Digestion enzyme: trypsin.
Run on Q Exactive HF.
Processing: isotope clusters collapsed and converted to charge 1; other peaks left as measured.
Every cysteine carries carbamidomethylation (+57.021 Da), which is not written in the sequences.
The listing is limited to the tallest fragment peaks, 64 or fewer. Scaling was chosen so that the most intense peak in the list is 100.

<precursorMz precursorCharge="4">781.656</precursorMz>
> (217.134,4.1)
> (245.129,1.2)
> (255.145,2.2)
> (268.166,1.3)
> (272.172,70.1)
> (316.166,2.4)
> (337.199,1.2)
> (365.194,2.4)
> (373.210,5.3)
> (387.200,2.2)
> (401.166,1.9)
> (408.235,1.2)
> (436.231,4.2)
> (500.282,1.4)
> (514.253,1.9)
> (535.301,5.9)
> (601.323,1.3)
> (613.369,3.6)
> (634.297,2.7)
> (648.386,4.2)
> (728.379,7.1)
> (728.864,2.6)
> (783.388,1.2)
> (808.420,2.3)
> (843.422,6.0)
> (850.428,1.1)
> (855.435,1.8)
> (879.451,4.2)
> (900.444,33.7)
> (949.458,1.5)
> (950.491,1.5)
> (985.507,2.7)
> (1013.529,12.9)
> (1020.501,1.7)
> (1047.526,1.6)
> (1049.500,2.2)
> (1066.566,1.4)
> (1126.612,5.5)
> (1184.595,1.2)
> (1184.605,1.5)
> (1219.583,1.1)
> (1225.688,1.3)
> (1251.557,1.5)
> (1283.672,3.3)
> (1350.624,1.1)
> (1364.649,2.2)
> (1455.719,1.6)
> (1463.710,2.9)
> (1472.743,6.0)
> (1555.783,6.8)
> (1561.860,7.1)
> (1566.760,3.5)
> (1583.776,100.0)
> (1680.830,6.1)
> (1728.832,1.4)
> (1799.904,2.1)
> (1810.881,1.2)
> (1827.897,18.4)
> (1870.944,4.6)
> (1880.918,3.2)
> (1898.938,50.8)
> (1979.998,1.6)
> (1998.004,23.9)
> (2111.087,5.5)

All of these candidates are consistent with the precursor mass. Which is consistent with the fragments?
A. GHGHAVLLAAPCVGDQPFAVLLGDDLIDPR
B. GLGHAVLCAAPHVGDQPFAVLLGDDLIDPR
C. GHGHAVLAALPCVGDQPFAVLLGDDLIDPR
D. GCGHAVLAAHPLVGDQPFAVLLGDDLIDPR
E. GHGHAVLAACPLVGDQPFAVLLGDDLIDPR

B; GLGHAVLCAAPHVGDQPFAVLLGDDLIDPR. Matched b and y ions stand at 18 for A, 25 for B, 18 for C, 18 for D and 18 for E.

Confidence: near certain, 99%
Assigned peaks: 217.13: internal PF-CO | 245.13: internal PF | 255.15: y2-NH3 | 272.17: y2 | 316.17: internal PFA | 337.20: a4 | 365.19: b4 | 387.20: y3 | 401.17: internal LGDD | 408.24: a5 | 436.23: b5 | 500.28: y4 | 535.30: b6 | 613.37: y5 | 634.30: internal PHVGDQ | 648.39: b7 | 783.39: b16-H2O²⁺ | 808.42: b8 | 843.42: y7 | 879.45: b9 | 900.44: y8 | 950.49: b10 | 1013.53: y9 | 1126.61: y10 | 1184.60: b12 | 1225.69: y11 | 1283.67: b13 | 1455.72: b15 | 1555.78: a16 | 1566.76: b16-NH3 | 1583.78: b16 | 1680.83: b17 | 1799.90: a18 | 1810.88: b18-NH3 | 1827.90: b18 | 1870.94: a19 | 1880.92: b19-H2O | 1898.94: b19 | 1980.00: b20-H2O | 1998.00: b20 | 2111.09: b21